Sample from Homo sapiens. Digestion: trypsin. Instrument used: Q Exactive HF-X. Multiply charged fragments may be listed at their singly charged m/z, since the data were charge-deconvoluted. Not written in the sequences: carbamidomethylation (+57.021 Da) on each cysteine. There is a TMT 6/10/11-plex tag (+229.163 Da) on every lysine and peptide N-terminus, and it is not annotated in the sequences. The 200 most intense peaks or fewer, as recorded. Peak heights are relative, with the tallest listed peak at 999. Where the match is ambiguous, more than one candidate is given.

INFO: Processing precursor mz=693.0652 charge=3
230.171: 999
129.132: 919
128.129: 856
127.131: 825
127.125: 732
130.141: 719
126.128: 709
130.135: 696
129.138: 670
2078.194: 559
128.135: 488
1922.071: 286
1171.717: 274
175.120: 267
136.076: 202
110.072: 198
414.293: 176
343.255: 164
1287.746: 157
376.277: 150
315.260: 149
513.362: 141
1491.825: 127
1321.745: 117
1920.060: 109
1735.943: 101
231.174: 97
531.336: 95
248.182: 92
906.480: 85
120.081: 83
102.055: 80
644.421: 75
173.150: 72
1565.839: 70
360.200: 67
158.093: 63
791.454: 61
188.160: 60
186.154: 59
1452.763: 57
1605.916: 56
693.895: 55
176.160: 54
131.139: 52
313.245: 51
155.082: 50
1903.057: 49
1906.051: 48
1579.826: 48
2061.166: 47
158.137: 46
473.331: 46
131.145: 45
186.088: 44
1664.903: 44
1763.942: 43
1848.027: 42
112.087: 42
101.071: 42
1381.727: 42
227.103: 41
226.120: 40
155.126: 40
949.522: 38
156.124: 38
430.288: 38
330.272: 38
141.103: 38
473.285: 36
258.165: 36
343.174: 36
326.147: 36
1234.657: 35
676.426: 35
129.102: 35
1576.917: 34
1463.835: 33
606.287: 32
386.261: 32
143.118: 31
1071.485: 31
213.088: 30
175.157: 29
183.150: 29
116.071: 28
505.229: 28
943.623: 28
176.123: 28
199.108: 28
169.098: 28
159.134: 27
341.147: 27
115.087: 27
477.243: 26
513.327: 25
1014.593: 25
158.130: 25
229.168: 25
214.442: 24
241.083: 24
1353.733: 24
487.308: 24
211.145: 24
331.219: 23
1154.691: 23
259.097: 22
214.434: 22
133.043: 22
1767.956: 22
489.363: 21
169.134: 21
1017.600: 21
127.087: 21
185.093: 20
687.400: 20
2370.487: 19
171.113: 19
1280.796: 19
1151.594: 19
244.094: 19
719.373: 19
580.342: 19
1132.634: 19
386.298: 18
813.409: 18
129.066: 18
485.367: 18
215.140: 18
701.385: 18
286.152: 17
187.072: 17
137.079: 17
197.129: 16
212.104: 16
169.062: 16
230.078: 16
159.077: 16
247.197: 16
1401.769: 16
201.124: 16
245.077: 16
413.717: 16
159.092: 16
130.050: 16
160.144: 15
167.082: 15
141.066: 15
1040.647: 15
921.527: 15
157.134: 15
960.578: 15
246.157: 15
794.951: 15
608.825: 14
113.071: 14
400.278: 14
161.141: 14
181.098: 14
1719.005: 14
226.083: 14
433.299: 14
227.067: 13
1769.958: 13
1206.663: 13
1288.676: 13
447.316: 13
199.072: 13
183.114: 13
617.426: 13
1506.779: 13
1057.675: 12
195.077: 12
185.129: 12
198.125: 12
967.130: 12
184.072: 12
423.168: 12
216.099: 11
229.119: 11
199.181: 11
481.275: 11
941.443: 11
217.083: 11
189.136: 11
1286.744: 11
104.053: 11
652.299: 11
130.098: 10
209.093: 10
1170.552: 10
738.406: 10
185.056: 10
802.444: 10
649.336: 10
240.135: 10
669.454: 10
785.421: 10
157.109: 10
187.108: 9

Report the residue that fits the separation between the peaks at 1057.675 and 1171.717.
Subtraction gives 114.042, which matches the residue mass of asparagine (N) (114.043).

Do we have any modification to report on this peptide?
No.

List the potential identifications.
  IAVYDDNNKLIGQR (prob. 99%)

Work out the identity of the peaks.
y1 at 175.120 | y3 at 360.200 | y4 at 473.285 | y6 at 943.623 | y7 at 1057.675 | y8 at 1171.717 | y9 at 1286.744 | y10 at 1401.769 | y10 2+ at 701.385 | b1 at 343.255 | b2 at 414.293 | b3 at 513.362 | b4 at 676.426 | b5 at 791.454 | b6 at 906.480 | b9 at 1491.825 | y1-H2O at 157.109 | y1-NH3 at 158.093 | y2-NH3 at 286.152 | y3-NH3 at 343.174 | y7-NH3 at 1040.647 | y8-NH3 at 1154.691 | a1 at 315.260 | a2 at 386.298 | a3 at 485.367 | a9 at 1463.835 | immonium Q at 101.071 | immonium R-NH3 at 112.087 | immonium Y at 136.076 | tag ion at 230.171 | reporter ion at 126.128 | reporter ion at 127.125 | reporter ion at 127.131 | reporter ion at 128.129 | reporter ion at 128.135 | reporter ion at 129.132 | reporter ion at 129.138 | reporter ion at 130.135 | reporter ion at 130.141 | reporter ion at 131.139 | reporter ion at 131.145 | immonium Y 13C at 137.079 | y1 13C at 176.123 | tag ion 13C at 231.174